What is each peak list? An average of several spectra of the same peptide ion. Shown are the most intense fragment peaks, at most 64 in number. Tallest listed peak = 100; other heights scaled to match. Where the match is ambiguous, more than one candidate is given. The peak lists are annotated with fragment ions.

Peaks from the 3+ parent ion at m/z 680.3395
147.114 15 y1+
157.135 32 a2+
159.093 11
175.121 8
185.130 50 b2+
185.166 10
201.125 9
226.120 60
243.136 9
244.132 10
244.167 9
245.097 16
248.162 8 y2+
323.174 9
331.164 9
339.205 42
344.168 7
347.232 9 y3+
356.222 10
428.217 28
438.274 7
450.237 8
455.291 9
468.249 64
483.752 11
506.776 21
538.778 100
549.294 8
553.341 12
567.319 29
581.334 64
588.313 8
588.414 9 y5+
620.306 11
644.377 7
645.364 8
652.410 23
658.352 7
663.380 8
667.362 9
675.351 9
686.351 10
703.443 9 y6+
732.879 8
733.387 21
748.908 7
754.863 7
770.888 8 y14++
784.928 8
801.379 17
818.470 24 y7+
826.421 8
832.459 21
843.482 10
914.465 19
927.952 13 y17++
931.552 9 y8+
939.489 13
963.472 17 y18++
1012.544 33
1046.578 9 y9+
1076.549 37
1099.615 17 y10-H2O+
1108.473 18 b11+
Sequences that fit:
1. IANAEHNDGADIDDLKVTK [confident, 99%]
PTMs: none; Elemental formula: C85H139N25O33; Calculated mass: 2037.9967 Da; Protein: Large ribosomal subunit protein uL22 (rplV, P61175); Species: Escherichia coli

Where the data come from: Organism: Escherichia coli. Fragmentation by HCD.